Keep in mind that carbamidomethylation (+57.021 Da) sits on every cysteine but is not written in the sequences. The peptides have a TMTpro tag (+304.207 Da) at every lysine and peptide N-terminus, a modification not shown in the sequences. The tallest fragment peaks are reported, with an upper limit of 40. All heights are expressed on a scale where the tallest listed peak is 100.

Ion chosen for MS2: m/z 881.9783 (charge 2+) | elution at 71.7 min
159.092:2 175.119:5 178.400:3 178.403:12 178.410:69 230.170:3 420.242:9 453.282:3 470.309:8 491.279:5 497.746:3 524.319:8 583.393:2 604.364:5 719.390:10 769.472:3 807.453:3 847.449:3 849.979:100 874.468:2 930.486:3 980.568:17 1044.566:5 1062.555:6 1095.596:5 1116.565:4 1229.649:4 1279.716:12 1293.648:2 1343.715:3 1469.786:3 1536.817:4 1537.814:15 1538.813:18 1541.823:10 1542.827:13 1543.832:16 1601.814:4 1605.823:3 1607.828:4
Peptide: DAIDQM[+15.9949]WLPVVR (0.99)
Modified residues: oxidation on M6; Elemental formula: C73[13C]7H128N18[15N]2O22S; Calculated mass: 1761.9408 Da; Share of listed intensity explained: 51%; Bond coverage: 9 of 11; Termini: one end was not made by the enzyme
Annotation:
* 159.092 = immonium W
* 175.119 = y1
* 420.242 = b1
* 453.282 = y4-NH3
* 470.309 = y4
* 491.279 = b2
* 583.393 = y5
* 604.364 = b3
* 719.390 = b4
* 769.472 = y6
* 847.449 = b5
* 849.979 = precursor-CH4SO^2
* 930.486 = b6-CH4SO
* 980.568 = y8-CH4SO
* 1044.566 = y8
* 1095.596 = y9-CH4SO
* 1116.565 = b7-CH4SO
* 1229.649 = b8-CH4SO
* 1279.716 = y11-CH4SO
* 1293.648 = b8
* 1343.715 = y11

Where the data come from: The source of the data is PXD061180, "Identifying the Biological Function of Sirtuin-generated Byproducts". In terms of species, the sample is from Homo sapiens. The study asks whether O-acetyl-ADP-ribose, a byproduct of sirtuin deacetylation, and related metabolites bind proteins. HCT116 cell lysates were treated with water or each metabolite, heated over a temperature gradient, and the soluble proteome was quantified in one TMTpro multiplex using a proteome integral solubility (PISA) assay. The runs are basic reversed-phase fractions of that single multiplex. Sample conditions: strain: HCT116; material: cell lysate; extract: soluble fraction after 48-58 °C heat gradient; multiplexed treatments: water control, O-acetyl-ADP-ribose, ADP-ribose, nicotinamide, NAD, AMP (1 mM each). The proteins underwent trypsin digestion. Instrument: Orbitrap Fusion Lumos (fragmentation by HCD).